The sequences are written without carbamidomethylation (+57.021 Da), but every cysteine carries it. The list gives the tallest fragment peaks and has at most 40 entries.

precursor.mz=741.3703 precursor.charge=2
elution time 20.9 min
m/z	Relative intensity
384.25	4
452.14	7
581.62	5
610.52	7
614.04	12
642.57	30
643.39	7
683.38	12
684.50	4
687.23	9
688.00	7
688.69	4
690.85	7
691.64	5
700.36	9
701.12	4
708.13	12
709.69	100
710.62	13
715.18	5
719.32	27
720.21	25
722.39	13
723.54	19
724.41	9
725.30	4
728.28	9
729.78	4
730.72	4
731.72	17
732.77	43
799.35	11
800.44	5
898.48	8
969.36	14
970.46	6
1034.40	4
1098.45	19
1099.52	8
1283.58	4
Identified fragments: 384.25 [b4], 452.14 [y4], 614.04 [y11 2+], 642.57 [y12 2+], 683.38 [b7], 684.50 [b7 13C], 690.85 [y13 2+], 728.28 [y6], 732.77 [parent-H2O 2+], 799.35 [y7], 800.44 [y7 13C], 898.48 [y8], 969.36 [y9], 970.46 [y9 13C], 1098.45 [y10], 1283.58 [y12]
Best candidate: TPGKEAVAM(+15.99)ESFAK, probability 99%
Bond coverage: 9 of 13
Protein: T-complex protein 1 subunit beta (Cct2, P80314)
Protein positions: 428-441
Taxon: Mus musculus
Observed mass: 1480.726 Da

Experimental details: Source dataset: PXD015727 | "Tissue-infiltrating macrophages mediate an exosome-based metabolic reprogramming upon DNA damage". This one is from Mus musculus. Sample conditions: run type: fraction series; material: bone marrow-derived macrophage conditioned medium; medium: serum-free medium; time: 24 hours culture; extract: SDS-PAGE gel slices, in-gel trypsin digest. Proteins were cut into peptides with trypsin. Acquisition was done on LTQ Orbitrap. Low-resolution MS/MS; allow 0.5 m/z on fragment masses.